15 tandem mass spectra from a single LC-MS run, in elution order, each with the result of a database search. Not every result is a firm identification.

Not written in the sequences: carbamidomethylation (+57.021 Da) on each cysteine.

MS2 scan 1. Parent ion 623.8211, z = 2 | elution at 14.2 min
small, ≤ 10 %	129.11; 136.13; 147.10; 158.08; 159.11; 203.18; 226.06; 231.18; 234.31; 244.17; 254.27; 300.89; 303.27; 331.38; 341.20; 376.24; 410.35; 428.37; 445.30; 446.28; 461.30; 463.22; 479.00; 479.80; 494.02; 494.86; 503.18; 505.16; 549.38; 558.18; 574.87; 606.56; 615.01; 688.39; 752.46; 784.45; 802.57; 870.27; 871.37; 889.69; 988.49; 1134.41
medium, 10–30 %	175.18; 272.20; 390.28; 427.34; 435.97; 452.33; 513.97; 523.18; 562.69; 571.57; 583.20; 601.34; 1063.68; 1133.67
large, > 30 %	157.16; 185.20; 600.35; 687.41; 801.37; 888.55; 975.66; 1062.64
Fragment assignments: 175.18 -> y1 | 303.27 -> y2 | 390.28 -> y3 | 600.35 -> y5 | 687.41 -> y6 | 801.37 -> y7 | 888.55 -> y8 | 975.66 -> y9 | 1062.64 -> y10 | 1133.67 -> y11 | 185.20 -> b2 | 272.20 -> b3 | 446.28 -> b5 | 784.45 -> y7-NH3 | 435.97 -> y8-H2O++ | 254.27 -> b3-H2O | 341.20 -> b4-H2O | 157.16 -> a2 | 244.17 -> a3 | 615.01 -> prec-H2O++ | 601.34 -> y5 isotope | 688.39 -> y6 isotope | 802.57 -> y7 isotope | 889.69 -> y8 isotope | 1063.68 -> y10 isotope
Best hit: LASSSNSPISQR
How sure: near certain

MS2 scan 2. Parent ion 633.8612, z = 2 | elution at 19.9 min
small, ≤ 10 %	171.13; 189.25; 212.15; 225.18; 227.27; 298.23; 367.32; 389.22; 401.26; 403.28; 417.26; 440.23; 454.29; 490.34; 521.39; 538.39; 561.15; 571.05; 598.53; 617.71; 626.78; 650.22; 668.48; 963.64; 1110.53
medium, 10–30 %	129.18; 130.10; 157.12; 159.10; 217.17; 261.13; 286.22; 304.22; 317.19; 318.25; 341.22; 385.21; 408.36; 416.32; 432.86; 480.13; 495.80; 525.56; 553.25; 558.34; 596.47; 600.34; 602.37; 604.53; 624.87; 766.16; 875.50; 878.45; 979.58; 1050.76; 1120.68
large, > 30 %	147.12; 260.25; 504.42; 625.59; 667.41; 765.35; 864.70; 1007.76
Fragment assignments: 147.12 -> y1 | 260.25 -> y2 | 389.22 -> y3 | 600.34 -> y5 | 1110.53 -> y10 | 367.32 -> b3 | 454.29 -> b4 | 553.25 -> b5 | 667.41 -> b6 | 878.45 -> b8 | 1007.76 -> b9 | 504.42 -> b9++ | 1120.68 -> b10 | 979.58 -> a9 | 129.18 -> a1 or y1-H2O | 624.87 -> prec-H2O++ | 668.48 -> b6 isotope
Best hit: RPISVNPNEIK
How sure: near certain

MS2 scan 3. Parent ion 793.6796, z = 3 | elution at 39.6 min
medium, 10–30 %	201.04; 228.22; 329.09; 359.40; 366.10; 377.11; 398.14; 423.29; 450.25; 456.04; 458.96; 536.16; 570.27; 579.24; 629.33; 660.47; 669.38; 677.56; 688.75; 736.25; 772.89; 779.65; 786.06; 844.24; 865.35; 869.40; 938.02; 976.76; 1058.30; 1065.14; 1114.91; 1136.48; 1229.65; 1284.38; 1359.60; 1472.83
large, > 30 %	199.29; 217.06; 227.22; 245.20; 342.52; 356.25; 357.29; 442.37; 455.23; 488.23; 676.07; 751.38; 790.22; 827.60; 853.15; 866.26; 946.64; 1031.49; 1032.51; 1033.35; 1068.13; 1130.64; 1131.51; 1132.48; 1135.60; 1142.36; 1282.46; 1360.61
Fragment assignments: 450.25 -> y4 | 579.24 -> y5 | 751.38 -> y7 | 865.35 -> y8 | 1135.60 -> y11 | 1282.46 -> y12 | 853.15 -> y16++ | 245.20 -> b2 | 488.23 -> b4 | 227.22 -> b2-H2O | 217.06 -> a2 | 1136.48 -> y11 isotope
Best hit: DEDQWTALHFAAQNGDESSTR selected as M+1
How sure: toss-up
Other possibilities: DEDQWTALHFAAQN(+0.98)GDESSTR (long shot)

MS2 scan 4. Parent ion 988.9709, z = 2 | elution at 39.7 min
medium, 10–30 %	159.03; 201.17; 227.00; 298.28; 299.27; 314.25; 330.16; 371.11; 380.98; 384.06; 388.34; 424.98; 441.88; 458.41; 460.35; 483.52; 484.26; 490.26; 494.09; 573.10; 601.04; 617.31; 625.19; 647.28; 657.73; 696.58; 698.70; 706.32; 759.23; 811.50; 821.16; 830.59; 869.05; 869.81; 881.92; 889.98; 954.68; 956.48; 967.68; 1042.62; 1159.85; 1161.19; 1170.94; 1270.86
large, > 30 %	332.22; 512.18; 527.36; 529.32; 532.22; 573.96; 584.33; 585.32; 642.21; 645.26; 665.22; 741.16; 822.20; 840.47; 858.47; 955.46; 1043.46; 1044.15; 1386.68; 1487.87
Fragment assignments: 1043.46 -> y10 | 1386.68 -> y13 | 1487.87 -> y14 | 490.26 -> b5 | 706.32 -> b7 | 821.16 -> b8 | 371.11 -> y3-H2O | 573.10 -> b6-H2O
Best hit: SSEDATDDISSGNIPVLQ(+0.98)K
How sure: long shot
Other possibilities: SSEDATDDISSGN(+0.98)IPVLQK (long shot)
The peaks do not settle the modification site.

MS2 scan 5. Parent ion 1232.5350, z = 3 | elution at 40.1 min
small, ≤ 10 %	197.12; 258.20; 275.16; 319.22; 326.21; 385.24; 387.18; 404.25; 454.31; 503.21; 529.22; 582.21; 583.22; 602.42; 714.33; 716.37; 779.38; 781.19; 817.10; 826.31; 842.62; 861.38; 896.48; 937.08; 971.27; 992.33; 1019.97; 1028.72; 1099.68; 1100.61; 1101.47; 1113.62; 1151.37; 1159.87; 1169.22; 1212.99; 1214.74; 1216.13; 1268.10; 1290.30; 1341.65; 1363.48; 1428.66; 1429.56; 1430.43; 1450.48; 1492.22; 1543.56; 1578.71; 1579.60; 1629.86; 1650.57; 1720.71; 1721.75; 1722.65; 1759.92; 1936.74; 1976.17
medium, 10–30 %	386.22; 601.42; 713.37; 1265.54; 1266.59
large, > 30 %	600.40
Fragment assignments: 275.16 -> y2 | 404.25 -> y3 | 503.21 -> y4 | 600.40 -> y5 | 713.37 -> y6 | 842.62 -> y7 | 1099.68 -> y9 | 1341.65 -> y11 | 1428.66 -> y12 | 1759.92 -> y15 | 1216.13 -> y22++ | 319.22 -> b3 | 779.38 -> b7 | 1151.37 -> b10 | 1265.54 -> b11 | 1578.71 -> b14 | 1720.71 -> b16 | 1936.74 -> b18 | 1363.48 -> b25++ | 1492.22 -> b27++ | 258.20 -> y2-NH3 | 386.22 -> y3-H2O | 601.42 -> y5 isotope | 714.33 -> y6 isotope | 1100.61 -> y9 isotope | 1266.59 -> b11 isotope | 1429.56 -> y12 isotope | 1579.60 -> b14 isotope | 1721.75 -> b16 isotope
Best hit: NGFPHPEPDCNPSEAASEESN(+0.98)SEIEQEIPVEQK
How sure: toss-up
Other possibilities: NGFPHPEPDCN(+0.98)PSEAASEESNSEIEQEIPVEQK (long shot); N(+0.98)GFPHPEPDCNPSEAASEESNSEIEQEIPVEQK (long shot); NGFPHPEPDCNPSEAASEESNSEIEQ(+0.98)EIPVEQK (long shot)
The peaks do not settle the modification site.

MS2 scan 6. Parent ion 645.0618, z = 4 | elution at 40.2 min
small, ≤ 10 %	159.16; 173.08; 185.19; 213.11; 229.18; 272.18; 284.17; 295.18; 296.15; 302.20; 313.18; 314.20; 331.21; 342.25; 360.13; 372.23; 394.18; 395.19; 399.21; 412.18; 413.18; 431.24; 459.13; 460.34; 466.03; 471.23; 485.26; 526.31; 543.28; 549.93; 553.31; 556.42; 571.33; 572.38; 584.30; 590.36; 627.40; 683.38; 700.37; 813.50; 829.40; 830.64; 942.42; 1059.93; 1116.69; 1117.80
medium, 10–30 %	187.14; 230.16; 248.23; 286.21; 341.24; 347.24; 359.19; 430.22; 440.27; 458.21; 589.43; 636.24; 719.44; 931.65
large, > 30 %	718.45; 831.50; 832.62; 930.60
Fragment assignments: 636.24 -> y11++ | 458.21 -> b4 | 571.33 -> b5 | 286.21 -> b5++ | 930.60 -> b8 | 440.27 -> b4-H2O | 553.31 -> b5-H2O | 187.14 -> a2 | 430.22 -> a4 | 459.13 -> b4 isotope
Best hit: DVENIMVEEFVEGGPLDLFMHR selected as M+1
How sure: toss-up

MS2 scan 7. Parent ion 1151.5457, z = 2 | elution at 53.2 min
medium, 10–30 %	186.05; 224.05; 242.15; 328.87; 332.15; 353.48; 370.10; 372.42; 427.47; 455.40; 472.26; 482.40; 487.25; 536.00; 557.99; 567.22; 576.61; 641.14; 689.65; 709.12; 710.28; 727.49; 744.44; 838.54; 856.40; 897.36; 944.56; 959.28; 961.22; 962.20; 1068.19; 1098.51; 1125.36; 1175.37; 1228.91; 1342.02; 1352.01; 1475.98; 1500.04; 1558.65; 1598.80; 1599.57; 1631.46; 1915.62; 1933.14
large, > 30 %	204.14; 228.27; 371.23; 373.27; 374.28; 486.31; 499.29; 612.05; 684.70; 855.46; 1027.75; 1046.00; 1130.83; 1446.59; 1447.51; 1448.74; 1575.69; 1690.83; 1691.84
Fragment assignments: 373.27 -> y3 | 486.31 -> y4 | 1446.59 -> y12 | 371.23 -> b3 | 499.29 -> b4 | 727.49 -> b6 | 855.46 -> b7 | 944.56 -> y7-NH3 | 482.40 -> b4-NH3 | 710.28 -> b6-NH3 | 838.54 -> b7-NH3 | 372.42 -> b3 isotope | 856.40 -> b7 isotope
Best hit: CPLQIDQPSTSIWECLPEK selected as M+1
How sure: toss-up
Other possibilities: CPLQIDQ(+0.98)PSTSIWECLPEK (long shot)
The extra dalton could be deamidation or an isotope peak.

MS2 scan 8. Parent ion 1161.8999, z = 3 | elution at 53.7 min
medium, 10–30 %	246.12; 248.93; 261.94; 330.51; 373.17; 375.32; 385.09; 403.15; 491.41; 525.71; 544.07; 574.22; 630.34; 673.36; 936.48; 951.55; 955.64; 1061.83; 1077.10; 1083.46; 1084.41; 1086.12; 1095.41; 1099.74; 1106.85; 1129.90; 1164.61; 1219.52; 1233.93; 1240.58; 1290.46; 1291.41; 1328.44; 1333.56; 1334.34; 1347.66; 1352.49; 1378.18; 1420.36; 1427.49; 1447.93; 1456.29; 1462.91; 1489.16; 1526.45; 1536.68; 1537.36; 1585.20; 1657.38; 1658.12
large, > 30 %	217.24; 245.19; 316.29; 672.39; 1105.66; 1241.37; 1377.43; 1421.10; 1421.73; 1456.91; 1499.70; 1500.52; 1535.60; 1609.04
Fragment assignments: none
Best hit: unidentified

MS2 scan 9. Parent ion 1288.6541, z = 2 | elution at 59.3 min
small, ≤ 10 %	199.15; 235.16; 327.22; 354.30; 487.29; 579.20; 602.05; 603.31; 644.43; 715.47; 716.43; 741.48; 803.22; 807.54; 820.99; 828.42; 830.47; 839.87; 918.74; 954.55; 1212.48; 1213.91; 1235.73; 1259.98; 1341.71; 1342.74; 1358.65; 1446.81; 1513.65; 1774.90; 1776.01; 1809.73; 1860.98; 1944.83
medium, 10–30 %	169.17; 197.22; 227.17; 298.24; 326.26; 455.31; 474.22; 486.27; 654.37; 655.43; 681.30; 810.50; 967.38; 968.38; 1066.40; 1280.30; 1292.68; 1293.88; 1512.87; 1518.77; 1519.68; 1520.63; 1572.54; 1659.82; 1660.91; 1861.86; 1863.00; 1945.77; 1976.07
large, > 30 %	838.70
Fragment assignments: none
Best hit: not identified

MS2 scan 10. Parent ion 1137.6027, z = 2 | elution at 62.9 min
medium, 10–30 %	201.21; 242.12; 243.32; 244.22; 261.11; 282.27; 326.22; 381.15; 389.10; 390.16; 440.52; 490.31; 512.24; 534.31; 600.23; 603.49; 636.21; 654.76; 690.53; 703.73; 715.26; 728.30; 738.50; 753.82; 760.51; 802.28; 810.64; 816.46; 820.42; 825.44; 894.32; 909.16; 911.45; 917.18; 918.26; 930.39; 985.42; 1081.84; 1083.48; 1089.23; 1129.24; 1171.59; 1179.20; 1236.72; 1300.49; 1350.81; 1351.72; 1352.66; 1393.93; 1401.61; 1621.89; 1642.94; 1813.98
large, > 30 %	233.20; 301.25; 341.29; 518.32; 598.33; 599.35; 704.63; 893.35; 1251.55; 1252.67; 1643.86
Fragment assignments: 244.22 -> y2 | 341.29 -> y3 | 715.26 -> y7 | 816.46 -> y8 | 1252.67 -> y12 | 1351.72 -> y13 | 1643.86 -> y15 | 1813.98 -> y17 | 261.11 -> b2 | 390.16 -> b3 | 518.32 -> b5 | 911.45 -> y9-H2O | 233.20 -> a2 | 490.31 -> a5 | 1352.66 -> y13 isotope
Best hit: FLEAGIYEVPIIITDSGN(+0.98)PPK
How sure: likely

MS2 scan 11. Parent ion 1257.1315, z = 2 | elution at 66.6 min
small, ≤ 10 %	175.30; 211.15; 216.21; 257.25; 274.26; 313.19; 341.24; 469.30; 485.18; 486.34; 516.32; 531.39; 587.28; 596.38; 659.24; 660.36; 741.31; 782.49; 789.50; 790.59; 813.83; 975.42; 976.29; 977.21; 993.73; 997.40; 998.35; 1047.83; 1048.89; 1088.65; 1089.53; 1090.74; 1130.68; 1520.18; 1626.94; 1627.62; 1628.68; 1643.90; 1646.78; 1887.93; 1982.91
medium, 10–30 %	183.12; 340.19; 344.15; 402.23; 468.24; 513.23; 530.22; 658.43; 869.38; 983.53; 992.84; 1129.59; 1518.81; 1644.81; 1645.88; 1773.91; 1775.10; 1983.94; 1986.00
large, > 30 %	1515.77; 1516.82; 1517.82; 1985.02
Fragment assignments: 516.32 -> y4 | 587.28 -> y5 | 658.43 -> y6 | 789.50 -> y7 | 975.42 -> y8 | 1088.65 -> y9 | 1515.77 -> y14 | 1644.81 -> y15 | 1773.91 -> y16 | 1983.94 -> y18 | 992.84 -> y18++ | 274.26 -> b2 | 402.23 -> b4 | 530.22 -> b5 | 869.38 -> b8 | 998.35 -> b9 | 1626.94 -> y15-H2O | 813.83 -> y15-H2O++ | 983.53 -> y18-H2O++ | 313.19 -> b3-H2O | 513.23 -> b5-NH3 | 659.24 -> y6 isotope | 1645.88 -> y15 isotope
Best hit: WSGAQPLEQ(+0.98)PSGSVLWMAAEVIR
How sure: toss-up
Other possibilities: WSGAQPLEQPSGSVLWMAAEVIR selected as M+1 (long shot)
The extra dalton could be deamidation or an isotope peak.

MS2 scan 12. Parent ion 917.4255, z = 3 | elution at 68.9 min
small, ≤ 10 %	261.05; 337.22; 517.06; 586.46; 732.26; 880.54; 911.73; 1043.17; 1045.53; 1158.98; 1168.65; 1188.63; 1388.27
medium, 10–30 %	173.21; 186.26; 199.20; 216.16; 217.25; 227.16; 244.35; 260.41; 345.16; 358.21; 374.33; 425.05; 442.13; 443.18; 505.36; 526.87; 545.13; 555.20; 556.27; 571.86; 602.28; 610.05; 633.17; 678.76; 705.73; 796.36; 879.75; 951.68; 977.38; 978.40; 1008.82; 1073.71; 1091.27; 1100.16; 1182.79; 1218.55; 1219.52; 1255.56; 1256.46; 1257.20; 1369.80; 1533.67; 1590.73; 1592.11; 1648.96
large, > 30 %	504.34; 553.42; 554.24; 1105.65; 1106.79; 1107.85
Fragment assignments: 504.34 -> y4 | 1105.65 -> y9 | 553.42 -> y9++ | 610.05 -> y10++ | 216.16 -> b2 | 345.16 -> b3 | 1255.56 -> b11 | 199.20 -> b2-NH3 | 1256.46 -> b11 isotope
Best hit: SQEPLPDDDEEFELPEFVEPFLK selected as M+1
How sure: likely

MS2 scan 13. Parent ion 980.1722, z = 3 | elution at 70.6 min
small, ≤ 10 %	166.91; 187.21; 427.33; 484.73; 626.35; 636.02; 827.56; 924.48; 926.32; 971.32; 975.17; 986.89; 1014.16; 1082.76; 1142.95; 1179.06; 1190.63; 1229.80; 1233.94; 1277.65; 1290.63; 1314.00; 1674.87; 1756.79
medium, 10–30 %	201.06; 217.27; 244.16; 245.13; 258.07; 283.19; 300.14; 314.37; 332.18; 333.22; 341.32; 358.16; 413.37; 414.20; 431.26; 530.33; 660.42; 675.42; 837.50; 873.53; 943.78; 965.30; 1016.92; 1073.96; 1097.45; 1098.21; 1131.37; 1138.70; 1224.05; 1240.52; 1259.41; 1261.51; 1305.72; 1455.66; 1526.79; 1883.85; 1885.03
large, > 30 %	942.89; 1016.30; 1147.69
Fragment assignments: 660.42 -> y6 | 873.53 -> y8 | 1229.80 -> y11 | 1674.87 -> y15 | 942.89 -> y17++ | 1016.30 -> y18++ | 1147.69 -> y20++ | 1240.52 -> y22++ | 827.56 -> y22+++ | 1314.00 -> y23++ | 1224.05 -> b22++ | 258.07 -> y2-H2O | 1138.70 -> y20-H2O++ | 1131.37 -> b20-H2O++ | 187.21 -> a2 | 431.26 -> a4
Best hit: DVPFSVVYFPLFANLN(+0.98)QLGRPASEEK
How sure: long shot
Other possibilities: DVPFSVVYFPLFANLNQ(+0.98)LGRPASEEK (long shot); DVPFSVVYFPLFAN(+0.98)LNQLGRPASEEK (long shot)
The peaks do not settle the modification site.

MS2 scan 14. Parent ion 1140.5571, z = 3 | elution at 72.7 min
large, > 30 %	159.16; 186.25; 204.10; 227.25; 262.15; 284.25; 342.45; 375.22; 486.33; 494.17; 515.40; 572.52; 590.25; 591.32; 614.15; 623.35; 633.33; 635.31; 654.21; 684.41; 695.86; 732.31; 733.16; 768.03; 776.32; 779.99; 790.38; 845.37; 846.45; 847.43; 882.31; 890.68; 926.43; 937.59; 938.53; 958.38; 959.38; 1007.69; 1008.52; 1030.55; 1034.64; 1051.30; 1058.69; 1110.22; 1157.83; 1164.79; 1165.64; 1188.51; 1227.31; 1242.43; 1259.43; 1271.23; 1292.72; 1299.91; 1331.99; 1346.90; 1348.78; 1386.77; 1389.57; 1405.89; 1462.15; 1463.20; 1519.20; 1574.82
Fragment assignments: 262.15 -> y2 | 375.22 -> y3 | 590.25 -> y5 | 790.38 -> y7 | 937.59 -> y8 | 1164.79 -> y10 | 1292.72 -> y11 | 1405.89 -> y12 | 633.33 -> b5 | 732.31 -> b6 | 845.37 -> b7 | 958.38 -> b8 | 515.40 -> b9++ | 623.35 -> b11++ | 926.43 -> b16++ | 1242.43 -> b21++ | 591.32 -> y5 isotope | 938.53 -> y8 isotope | 1165.64 -> y10 isotope
Best hit: NHDHEVLLAN(+0.98)TFCVEAYLQNLFSLSQLDK
How sure: long shot
Other possibilities: N(+0.98)HDHEVLLANTFCVEAYLQNLFSLSQLDK (long shot); NHDHEVLLANTFCVEAYLQNLFSLSQLDK selected as M+1 (long shot)

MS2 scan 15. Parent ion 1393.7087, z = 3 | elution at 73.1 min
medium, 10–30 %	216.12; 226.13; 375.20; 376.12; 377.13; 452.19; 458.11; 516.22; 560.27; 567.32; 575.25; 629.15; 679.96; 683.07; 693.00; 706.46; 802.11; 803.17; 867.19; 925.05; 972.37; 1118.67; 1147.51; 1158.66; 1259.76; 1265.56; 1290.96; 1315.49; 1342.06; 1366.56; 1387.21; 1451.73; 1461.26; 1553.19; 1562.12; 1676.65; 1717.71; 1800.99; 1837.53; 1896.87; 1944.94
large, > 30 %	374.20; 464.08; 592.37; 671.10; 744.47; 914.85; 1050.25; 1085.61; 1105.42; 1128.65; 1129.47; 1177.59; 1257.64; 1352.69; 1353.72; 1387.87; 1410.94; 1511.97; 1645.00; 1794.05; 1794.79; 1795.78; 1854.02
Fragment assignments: 374.20 -> y3 | 560.27 -> y5 | 516.22 -> y10++ | 1128.65 -> y11 | 1265.56 -> y12 | 1352.69 -> y13 | 1451.73 -> y14 | 1050.25 -> y20++ | 1085.61 -> y21++ | 1410.94 -> y27++ | 1461.26 -> y28++ | 1794.05 -> y34++ | 464.08 -> b4 | 592.37 -> b5 | 1158.66 -> b10 | 1257.64 -> b11 | 629.15 -> b11++ | 679.96 -> b12++ | 867.19 -> b16++ | 1118.67 -> b21++ | 575.25 -> b5-NH3 | 1800.99 -> b34-H2O++ | 1129.47 -> y11 isotope | 1353.72 -> y13 isotope
Best hit: SECSKPEQLVVTFVAGYIAGVFCAIVSHPADSVVSVLNK selected as M+1
How sure: very likely

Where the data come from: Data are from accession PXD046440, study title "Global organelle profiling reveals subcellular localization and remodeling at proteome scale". The study covers Homo sapiens and Human coronavirus OC43. Sample conditions: strain: HEK293; material: cells. The proteins had been digested by trypsin. Fragmentation: HCD; instrument: Orbitrap Fusion Lumos. The fragment scans are low resolution (about ±0.5 m/z).